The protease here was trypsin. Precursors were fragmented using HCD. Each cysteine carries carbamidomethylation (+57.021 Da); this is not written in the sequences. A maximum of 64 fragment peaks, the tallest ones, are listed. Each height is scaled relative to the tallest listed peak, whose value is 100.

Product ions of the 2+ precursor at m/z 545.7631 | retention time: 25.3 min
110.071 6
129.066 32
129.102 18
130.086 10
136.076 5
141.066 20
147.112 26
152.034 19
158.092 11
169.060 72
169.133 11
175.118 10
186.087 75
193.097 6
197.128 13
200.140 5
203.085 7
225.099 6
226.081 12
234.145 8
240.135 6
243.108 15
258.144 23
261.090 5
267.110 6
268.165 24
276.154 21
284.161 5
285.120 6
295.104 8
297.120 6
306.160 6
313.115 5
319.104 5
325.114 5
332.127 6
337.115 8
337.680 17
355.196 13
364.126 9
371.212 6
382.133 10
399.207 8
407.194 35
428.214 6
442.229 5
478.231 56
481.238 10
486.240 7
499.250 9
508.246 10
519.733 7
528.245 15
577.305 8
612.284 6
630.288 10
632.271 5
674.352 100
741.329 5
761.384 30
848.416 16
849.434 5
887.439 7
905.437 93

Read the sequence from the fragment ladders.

The precursor ion (m/z 545.7631, charge 2+) has a neutral mass of 1089.512 Da.

y series, reading in from the C-terminus, initial value water plus a proton (19.018):
y1 147.112: +128.094 = K
y2 276.154: +129.042 = maybe E
y3 407.194: +131.040 = M
y4 478.231: +71.037 = A
y5 577.305: +99.074 = V
y6 674.352: +97.047 = P
y7 761.384: +87.032 = S
y8 848.416: +87.032 = S
y9 905.437: +57.021 = G
The whole peptide (MH+) lies 185.08 above the last y ion, matching maybe A + N, or G + Q; order not shown

b-ion ladder, read starting at the N-terminus, from a single proton (1.007):
b2 186.087: +185.080 = maybe A + N, or G + Q; order not shown
b3 243.108: +57.021 = G

Putting the steps together: [gap 185.080]GSSPVAM[gap 129.042]K. This is not a full sequence.

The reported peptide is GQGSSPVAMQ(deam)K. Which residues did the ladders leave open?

185.080 = GQ (calculated 185.080)
129.042 = Q(deam) (calculated 129.043)
The whole peptide comes to 1089.512 Da, against 1089.512 measured.

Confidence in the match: 0.99
Peak labels: y(1)-H2O = 129.10, y(1)-NH3 = 130.09, y(1) = 147.11, a(2) = 158.09, b(2)-NH3 = 169.06, int. PV-CO = 169.13, b(2) = 186.09, int. PV = 197.13, int. AM = 203.09, b(3)-H2O = 225.10, b(3)-NH3 = 226.08, b(3) = 243.11, y(2)-H2O = 258.14, int. MQ(deam) = 261.09, int. PVA = 268.17, y(2) = 276.15, int. SPV = 284.16, b(4)-NH3 = 313.12, int. AMQ(deam) = 332.13, y(6)++ = 337.68, int. SPVA = 355.20, int. PVAM = 399.21, y(3) = 407.19, y(4) = 478.23, y(10)-H2O++ = 508.25, int. PVAMQ(deam) = 528.25, y(5) = 577.31, y(6) = 674.35, y(7) = 761.38, y(8) = 848.42, y(9) = 905.44